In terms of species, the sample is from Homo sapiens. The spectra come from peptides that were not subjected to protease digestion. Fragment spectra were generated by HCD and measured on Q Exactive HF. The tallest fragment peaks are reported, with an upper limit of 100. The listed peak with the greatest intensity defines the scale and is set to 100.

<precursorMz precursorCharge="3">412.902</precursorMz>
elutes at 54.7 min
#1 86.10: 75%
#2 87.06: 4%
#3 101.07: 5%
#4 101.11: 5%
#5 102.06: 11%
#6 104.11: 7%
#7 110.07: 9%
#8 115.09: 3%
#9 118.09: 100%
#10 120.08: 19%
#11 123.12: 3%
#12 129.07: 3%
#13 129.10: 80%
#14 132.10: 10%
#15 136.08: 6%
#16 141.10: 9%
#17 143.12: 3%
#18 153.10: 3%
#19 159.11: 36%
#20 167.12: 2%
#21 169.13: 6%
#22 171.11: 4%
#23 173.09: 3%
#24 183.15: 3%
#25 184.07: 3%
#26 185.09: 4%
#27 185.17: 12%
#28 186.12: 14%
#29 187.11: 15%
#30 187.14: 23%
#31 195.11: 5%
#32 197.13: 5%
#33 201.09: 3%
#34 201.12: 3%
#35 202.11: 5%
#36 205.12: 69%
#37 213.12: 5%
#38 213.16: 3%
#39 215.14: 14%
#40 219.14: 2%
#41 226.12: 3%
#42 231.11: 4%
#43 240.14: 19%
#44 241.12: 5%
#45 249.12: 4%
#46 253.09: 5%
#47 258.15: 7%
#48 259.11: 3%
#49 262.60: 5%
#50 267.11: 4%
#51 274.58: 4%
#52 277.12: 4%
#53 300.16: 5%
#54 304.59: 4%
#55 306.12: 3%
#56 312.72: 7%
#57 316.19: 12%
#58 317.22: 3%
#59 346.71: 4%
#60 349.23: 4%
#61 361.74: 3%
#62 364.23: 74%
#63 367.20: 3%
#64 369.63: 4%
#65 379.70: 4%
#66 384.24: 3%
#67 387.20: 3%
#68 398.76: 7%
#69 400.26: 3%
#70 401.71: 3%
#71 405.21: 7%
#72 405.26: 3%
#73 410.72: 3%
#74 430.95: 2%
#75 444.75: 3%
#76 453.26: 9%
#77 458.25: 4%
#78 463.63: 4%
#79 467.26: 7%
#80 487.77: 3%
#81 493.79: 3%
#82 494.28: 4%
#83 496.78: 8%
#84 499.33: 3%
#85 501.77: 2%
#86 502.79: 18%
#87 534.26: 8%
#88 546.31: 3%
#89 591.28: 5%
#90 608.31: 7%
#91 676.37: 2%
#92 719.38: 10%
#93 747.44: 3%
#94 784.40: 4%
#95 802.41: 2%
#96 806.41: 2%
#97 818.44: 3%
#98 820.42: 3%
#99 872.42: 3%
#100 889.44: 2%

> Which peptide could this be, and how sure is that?
KEFEGKTLVSV (0.99)

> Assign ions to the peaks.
{"y1": 118.09, "imm L/I": 86.10, "y2": 205.12, "imm F": 120.08, "b2-H2O": 240.14, "y2-H2O": 187.11, "imm E": 102.06, "b6": 719.38, "b4": 534.26, "b2": 258.15, "b3": 405.21, "b8++": 467.26, "a1": 101.11, "b2-NH3": 241.12, "b5": 591.28, "b8-H2O++": 458.25, "b7++": 410.72, "b3-H2O": 387.20, "int(GKTL)": 400.26, "b7-H2O++": 401.71, "b7": 820.42, "b7-H2O": 802.41}

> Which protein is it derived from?
Putative heat shock protein HSP 90-alpha A4 (HSP90AA4P, Q58FG1), residues 242 to 252; it is shared, with other genes numbering 1.

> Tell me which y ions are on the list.
y1 and y2.